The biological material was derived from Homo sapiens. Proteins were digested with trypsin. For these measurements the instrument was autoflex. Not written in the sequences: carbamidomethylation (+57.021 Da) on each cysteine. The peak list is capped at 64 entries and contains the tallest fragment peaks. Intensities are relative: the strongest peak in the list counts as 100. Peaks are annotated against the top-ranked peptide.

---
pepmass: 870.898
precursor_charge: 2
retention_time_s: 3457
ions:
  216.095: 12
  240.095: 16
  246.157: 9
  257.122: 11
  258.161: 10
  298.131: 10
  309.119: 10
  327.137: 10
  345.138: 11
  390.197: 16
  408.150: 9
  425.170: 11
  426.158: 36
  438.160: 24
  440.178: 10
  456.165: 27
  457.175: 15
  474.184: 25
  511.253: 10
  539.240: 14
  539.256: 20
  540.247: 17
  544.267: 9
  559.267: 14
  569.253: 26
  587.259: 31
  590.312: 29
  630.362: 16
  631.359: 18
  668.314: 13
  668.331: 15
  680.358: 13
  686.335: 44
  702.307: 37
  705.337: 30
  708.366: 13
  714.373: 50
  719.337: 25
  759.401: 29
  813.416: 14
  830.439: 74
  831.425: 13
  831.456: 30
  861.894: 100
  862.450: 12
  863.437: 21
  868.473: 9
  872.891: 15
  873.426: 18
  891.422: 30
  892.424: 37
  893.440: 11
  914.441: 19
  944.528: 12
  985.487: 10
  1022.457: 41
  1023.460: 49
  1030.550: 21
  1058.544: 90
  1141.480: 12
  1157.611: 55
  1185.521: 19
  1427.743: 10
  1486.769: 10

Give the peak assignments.
y3 +DQK at 390.197, y5 +SI at 590.312, y6 +D at 705.337, y7 +W at 891.422, y8 +M at 1022.457, y9 +Y at 1185.521, b2 +QQ at 257.122, b6 at 719.337, b2-NH3 at 240.095, b4-H2O at 425.170, b4-NH3 at 426.158, b5-NH3 at 539.240, b6-NH3 at 702.307, prec-H2O^2 at 861.894, y8 M+1 at 1023.460

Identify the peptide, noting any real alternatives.
- QQGELYMWDSIDQK (0.99)

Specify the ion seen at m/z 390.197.
The ion observed at m/z 390.197 is y3. It represents the last 3 residues (DQK), charge 1+.

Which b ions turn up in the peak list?
b2 and b6.